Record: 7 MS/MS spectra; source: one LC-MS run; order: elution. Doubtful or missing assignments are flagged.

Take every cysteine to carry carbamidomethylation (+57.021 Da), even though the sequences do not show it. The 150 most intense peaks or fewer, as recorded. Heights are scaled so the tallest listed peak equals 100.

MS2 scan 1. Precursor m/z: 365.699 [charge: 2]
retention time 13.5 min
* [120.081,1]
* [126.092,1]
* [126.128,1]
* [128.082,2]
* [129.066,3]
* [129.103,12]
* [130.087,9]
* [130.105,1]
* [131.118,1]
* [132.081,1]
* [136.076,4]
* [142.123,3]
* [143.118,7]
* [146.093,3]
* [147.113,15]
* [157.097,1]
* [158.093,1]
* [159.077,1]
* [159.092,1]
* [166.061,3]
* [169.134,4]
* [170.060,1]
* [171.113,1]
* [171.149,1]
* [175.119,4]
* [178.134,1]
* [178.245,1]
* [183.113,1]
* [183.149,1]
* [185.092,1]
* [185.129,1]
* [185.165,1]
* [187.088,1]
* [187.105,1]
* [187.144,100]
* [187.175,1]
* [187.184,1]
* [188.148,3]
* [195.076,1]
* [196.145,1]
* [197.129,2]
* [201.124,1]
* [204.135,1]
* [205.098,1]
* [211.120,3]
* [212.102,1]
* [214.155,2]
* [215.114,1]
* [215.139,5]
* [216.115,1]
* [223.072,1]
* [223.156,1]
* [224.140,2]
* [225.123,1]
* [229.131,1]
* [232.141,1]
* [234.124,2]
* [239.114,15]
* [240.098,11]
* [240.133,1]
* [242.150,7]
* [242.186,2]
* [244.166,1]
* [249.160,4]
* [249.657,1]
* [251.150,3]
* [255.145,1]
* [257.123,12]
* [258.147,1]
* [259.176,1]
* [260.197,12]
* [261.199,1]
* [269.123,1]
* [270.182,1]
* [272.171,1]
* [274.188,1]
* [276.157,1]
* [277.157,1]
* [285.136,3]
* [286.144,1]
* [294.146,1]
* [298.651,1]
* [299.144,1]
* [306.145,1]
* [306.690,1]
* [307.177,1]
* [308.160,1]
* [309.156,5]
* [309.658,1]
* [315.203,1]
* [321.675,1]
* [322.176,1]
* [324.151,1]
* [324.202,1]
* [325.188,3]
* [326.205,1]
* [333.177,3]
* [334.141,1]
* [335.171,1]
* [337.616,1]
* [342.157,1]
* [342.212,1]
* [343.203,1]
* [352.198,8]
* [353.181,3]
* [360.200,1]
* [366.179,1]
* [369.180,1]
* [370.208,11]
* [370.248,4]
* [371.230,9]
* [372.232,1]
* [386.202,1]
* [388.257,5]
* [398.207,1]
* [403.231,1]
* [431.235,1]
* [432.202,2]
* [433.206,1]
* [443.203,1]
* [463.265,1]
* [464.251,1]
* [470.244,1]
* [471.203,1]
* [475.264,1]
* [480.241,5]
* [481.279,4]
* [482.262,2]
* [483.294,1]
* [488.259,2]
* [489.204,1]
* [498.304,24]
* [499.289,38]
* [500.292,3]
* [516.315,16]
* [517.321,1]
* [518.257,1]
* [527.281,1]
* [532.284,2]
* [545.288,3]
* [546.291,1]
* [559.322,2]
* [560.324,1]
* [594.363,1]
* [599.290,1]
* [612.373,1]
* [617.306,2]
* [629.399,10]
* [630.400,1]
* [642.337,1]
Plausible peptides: not identified
Neutral mass: 729.383 Da

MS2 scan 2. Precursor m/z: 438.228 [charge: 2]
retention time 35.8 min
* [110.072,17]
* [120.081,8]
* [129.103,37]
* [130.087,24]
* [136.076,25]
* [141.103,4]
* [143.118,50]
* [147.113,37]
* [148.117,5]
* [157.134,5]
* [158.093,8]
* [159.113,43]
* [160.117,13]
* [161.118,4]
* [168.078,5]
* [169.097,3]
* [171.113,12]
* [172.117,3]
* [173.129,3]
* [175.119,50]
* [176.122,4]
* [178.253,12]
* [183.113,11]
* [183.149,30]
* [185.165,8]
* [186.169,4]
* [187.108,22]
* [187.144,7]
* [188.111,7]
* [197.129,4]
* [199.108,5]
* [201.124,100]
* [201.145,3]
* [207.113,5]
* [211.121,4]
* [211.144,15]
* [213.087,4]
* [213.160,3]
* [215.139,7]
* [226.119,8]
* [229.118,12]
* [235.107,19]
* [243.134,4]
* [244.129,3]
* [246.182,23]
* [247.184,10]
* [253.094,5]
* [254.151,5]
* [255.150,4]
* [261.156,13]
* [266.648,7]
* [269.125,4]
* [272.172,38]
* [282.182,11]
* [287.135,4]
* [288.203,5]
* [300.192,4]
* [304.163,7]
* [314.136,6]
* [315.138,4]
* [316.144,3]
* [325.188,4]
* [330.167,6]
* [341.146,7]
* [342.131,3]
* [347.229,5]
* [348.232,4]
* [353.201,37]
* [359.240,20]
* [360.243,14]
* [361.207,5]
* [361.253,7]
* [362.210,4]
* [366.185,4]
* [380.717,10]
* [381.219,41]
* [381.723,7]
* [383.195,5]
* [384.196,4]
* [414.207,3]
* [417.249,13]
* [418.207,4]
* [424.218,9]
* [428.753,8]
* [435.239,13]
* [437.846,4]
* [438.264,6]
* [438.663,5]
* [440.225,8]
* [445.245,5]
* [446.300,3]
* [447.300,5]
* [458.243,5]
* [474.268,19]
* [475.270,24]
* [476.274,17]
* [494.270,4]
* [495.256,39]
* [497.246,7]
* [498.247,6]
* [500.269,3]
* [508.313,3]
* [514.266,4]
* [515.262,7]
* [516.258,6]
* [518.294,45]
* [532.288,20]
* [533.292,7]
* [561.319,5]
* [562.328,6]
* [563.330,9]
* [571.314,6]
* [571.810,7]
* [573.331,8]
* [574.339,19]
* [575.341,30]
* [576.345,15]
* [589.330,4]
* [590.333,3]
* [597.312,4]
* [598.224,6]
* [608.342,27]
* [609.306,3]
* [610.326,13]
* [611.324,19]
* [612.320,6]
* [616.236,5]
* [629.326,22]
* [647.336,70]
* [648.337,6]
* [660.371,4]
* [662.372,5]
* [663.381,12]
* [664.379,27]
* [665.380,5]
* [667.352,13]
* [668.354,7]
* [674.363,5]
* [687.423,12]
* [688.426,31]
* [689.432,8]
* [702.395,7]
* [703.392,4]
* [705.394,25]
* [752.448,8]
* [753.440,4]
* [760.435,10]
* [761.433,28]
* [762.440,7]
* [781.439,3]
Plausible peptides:
1) DLETLER | 0.95
Theoretical neutral mass: 874.4396 Da
Backbone bonds with an ion: 6 of 6
Protein: Transcriptional regulator, GntR family (Moth_0608, Q2RKV1)
Protein positions: 39-45
Neutral mass: 874.441 Da
Interpreted peaks:
ion	m/z
y_1-NH3	158.093
y_1	175.119
y_1 M+1	176.122
a_2	201.124
b_2	229.118
y_2-NH3	287.135
y_2	304.163
a_3	330.167
y_6 2+	380.717
y_3	417.249
y_4	518.294
y_5-H2O	629.326
y_5	647.336
y_5 M+1	648.337
y_6	760.435
Apparently also in the isolation window: GLPLAYNK/2 at m/z 438.25, with y_1 147.113, b_2 171.113, y_2 261.156, y_3 424.218, y_4 495.256, y_5 608.342, y_6 705.394

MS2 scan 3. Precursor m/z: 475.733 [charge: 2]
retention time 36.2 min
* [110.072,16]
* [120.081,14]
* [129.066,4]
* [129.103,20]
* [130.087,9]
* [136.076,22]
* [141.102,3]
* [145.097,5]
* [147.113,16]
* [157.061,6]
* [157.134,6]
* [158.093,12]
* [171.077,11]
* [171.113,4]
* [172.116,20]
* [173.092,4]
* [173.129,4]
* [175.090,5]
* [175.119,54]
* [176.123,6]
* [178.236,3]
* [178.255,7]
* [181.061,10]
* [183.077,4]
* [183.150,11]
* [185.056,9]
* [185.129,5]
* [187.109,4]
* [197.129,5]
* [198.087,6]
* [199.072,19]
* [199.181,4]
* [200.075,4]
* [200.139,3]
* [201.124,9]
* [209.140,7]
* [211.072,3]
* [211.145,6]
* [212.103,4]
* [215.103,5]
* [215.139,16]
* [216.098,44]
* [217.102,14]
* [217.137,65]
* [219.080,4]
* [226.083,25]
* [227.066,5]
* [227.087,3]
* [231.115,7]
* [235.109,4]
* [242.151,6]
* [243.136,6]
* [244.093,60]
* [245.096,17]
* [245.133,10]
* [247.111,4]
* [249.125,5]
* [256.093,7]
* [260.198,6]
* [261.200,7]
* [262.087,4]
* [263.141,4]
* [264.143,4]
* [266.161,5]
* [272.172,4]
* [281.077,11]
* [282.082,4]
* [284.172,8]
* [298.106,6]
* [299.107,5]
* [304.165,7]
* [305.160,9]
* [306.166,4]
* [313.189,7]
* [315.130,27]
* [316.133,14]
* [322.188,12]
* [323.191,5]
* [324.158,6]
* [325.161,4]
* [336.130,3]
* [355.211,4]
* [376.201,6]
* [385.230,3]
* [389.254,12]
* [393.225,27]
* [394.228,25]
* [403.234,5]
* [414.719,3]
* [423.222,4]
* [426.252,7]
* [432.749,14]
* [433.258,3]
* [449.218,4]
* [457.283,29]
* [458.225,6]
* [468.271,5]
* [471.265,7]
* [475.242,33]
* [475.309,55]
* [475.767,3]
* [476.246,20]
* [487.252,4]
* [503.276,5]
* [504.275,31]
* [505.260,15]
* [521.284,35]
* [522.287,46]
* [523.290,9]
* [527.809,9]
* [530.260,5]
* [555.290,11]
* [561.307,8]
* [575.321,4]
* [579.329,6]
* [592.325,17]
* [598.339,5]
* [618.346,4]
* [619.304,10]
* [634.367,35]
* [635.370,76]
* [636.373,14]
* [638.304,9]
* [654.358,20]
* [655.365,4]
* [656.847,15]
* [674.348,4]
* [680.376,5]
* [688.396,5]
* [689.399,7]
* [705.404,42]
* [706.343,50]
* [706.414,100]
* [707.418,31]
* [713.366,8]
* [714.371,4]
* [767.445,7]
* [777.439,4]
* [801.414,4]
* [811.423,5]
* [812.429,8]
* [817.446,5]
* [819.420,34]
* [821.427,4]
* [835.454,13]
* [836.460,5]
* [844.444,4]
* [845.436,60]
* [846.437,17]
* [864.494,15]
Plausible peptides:
1) MLSDDLTR | 0.95
Theoretical neutral mass: 949.4539 Da
Backbone bonds with an ion: 6 of 7
Neutral mass: 949.451 Da
Interpreted peaks:
ion	m/z
y_1-NH3	158.093
y_1	175.119
y_1 M+1	176.123
a_2	217.137
b_2	245.133
a_3	304.165
y_3	389.254
y_4-NH3	487.252
y_4	504.275
y_5	619.304
y_6	706.343
y_7-H2O	801.414
y_7	819.420
Apparently also in the isolation window: NEALQAFR/2 at m/z 474.75, with b_2 244.093, b_3 315.130, y_2 322.188, y_3 393.225, y_4 521.284, y_5 634.367, y_6 705.404

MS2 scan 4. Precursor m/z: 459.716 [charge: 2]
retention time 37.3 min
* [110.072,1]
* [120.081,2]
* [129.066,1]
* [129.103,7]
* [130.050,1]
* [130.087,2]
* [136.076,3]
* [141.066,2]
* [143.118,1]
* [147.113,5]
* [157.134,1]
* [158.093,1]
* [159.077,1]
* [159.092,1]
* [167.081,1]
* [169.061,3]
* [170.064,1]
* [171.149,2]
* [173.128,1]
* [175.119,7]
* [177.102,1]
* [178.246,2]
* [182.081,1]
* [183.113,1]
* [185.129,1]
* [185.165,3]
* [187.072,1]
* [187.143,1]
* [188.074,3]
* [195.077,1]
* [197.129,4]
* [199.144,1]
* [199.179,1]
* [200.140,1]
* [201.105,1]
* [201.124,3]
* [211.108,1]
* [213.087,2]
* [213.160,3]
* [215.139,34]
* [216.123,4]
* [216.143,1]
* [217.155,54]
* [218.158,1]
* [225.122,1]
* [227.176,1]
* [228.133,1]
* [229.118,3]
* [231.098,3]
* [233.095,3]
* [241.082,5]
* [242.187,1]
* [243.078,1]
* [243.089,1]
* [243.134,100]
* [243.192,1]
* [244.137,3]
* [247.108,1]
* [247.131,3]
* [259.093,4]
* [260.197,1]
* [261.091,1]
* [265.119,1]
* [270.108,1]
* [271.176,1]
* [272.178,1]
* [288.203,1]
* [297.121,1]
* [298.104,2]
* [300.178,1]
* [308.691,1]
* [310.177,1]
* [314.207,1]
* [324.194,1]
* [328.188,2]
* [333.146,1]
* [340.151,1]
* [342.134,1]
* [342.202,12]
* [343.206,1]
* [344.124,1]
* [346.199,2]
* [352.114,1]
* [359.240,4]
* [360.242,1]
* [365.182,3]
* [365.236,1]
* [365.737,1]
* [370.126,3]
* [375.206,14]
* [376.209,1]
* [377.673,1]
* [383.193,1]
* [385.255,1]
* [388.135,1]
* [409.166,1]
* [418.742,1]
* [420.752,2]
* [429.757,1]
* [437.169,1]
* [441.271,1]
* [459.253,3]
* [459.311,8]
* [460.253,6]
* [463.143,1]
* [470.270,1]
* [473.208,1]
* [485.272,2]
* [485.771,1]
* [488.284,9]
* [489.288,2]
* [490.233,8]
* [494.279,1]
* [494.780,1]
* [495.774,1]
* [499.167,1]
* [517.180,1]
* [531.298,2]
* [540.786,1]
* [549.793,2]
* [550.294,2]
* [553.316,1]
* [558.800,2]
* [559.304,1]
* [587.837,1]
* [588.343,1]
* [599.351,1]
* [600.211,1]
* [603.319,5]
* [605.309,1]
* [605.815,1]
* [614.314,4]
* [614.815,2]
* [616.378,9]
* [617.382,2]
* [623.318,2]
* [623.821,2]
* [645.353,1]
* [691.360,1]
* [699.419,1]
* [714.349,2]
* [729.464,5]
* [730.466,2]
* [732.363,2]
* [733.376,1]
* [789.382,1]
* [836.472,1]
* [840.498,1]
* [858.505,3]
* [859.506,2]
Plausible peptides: none found
Neutral mass: 917.417 Da
A peptide near this m/z would explain some peaks: MEEEELKEAIR/3 at m/z 459.56, with y_1 175.119, b_2 261.091, y_2 288.203, y_3 359.240, y_4 488.284, y_5 616.378, y_6 729.464, y_7 858.505

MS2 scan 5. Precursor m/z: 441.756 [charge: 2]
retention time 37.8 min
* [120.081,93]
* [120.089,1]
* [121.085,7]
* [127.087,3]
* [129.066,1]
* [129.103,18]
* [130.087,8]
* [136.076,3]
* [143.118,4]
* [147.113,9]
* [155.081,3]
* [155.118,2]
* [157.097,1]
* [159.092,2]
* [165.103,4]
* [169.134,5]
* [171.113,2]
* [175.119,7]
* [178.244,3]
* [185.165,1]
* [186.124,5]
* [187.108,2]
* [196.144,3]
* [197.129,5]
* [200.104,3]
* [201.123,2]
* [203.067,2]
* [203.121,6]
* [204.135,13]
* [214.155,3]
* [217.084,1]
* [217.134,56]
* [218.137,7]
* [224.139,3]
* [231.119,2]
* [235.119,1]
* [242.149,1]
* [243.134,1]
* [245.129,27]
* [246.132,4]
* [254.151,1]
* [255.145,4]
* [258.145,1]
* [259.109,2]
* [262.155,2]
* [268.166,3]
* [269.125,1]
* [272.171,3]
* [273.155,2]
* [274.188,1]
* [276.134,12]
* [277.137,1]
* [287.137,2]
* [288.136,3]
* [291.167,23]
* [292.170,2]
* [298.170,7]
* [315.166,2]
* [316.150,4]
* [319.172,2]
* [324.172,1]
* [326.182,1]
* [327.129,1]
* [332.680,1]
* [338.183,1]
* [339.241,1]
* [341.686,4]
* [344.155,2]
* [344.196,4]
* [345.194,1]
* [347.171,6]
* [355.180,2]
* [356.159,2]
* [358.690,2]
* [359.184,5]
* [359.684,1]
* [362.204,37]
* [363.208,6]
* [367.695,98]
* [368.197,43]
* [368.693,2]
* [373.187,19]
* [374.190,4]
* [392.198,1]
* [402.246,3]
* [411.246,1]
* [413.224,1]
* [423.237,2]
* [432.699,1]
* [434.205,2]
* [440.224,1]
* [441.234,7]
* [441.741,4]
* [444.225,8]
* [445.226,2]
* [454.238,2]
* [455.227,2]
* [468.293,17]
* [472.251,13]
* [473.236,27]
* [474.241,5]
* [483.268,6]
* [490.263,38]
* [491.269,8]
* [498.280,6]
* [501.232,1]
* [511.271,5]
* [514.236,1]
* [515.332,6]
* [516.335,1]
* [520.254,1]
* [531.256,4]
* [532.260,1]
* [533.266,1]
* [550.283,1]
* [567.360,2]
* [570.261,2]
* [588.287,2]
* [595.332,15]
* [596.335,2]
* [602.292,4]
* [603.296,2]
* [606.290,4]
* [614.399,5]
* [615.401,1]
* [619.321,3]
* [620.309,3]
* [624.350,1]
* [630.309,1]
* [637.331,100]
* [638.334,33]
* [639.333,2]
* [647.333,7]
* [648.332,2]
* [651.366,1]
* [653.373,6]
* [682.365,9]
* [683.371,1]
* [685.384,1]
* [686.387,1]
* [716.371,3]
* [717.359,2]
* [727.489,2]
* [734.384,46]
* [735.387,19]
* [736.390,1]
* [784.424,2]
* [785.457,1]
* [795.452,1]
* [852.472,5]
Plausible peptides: not identified
Neutral mass: 881.497 Da
A peptide near this m/z would explain some peaks: FPFQASGK/2 at m/z 441.23, with y_1 147.113, y_2 204.135, b_2 245.129, y_3 291.167, y_4 362.204, b_3 392.198, y_5 490.263, b_4 520.254, y_6 637.331, y_7 734.384

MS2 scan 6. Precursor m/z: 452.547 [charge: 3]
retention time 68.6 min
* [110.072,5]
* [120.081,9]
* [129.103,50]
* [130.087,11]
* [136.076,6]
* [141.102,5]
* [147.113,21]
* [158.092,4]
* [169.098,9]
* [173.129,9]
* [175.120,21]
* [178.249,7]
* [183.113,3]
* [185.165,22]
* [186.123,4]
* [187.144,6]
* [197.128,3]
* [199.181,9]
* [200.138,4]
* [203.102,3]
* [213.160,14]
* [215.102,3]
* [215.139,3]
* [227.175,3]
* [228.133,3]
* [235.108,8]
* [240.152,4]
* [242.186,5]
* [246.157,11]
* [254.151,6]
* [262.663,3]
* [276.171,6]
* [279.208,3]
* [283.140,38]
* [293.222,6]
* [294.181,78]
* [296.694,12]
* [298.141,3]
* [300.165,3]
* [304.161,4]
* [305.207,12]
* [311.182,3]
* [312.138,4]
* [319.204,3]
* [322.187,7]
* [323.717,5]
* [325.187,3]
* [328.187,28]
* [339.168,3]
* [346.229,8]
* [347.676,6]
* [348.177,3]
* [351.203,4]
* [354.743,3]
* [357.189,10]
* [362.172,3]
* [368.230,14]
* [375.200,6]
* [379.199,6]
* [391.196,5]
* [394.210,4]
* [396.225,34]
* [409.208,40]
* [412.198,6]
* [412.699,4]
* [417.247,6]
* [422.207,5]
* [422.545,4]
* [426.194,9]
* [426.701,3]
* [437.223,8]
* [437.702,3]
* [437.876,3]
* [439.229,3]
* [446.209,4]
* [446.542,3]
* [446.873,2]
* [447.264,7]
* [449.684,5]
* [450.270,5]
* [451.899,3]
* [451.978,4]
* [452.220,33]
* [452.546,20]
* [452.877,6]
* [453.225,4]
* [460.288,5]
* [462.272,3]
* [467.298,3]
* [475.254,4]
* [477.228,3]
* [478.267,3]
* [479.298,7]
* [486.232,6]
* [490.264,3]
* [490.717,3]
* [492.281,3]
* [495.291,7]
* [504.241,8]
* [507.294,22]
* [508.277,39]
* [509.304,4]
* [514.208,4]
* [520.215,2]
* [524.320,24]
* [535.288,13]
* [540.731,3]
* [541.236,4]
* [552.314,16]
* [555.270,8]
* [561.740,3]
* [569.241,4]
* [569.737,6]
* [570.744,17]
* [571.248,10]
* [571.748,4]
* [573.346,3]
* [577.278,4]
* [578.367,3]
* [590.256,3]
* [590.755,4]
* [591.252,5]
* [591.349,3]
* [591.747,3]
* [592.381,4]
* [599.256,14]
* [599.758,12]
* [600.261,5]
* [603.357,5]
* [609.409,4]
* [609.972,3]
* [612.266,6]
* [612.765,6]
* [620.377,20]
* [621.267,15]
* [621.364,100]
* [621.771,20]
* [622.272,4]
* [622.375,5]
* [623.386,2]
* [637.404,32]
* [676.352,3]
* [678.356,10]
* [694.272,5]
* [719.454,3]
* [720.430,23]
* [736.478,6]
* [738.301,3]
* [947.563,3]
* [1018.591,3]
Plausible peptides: not identified
Neutral mass: 1354.619 Da

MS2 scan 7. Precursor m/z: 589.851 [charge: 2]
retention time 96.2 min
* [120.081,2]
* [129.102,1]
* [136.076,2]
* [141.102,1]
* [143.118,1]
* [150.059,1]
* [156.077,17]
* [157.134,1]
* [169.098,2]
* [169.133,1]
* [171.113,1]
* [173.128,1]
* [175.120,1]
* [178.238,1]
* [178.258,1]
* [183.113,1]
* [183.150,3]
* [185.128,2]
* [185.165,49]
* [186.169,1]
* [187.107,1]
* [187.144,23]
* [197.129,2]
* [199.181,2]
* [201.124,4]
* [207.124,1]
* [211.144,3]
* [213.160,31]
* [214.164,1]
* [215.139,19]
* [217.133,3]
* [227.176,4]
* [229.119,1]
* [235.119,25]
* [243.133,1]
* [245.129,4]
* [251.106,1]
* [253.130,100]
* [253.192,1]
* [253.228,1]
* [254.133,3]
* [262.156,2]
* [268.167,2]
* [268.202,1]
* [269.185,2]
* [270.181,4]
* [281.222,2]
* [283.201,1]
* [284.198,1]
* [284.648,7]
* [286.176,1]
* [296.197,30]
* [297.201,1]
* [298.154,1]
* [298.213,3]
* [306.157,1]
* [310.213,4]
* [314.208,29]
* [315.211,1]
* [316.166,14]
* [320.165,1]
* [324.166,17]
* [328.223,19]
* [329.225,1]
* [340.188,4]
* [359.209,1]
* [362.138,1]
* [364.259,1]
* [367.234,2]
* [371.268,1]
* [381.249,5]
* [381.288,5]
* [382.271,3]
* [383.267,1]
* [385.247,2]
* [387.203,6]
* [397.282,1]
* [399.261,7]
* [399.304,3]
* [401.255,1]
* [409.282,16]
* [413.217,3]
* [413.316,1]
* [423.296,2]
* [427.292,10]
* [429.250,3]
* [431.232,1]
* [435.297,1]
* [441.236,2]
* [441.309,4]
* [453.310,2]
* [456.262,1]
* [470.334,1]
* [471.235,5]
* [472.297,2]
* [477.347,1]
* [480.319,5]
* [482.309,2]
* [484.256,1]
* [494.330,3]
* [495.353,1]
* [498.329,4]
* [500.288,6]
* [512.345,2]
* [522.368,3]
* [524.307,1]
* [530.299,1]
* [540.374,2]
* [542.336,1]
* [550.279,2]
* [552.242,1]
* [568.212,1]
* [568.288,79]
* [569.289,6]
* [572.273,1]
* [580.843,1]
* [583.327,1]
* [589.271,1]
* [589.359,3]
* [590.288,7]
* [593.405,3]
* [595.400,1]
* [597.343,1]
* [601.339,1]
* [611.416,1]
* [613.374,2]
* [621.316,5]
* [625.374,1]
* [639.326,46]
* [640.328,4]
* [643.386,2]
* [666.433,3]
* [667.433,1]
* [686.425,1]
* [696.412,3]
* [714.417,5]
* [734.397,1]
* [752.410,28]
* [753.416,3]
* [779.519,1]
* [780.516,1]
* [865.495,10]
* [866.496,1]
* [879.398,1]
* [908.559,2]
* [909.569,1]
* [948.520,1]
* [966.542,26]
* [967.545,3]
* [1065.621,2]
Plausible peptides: unknown
Neutral mass: 1177.687 Da

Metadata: The sample material stems from Moorella thermoacetica ATCC 39073. Proteolysis: trypsin. Fragmentation was carried out by HCD, with Orbitrap Fusion Lumos as the instrument.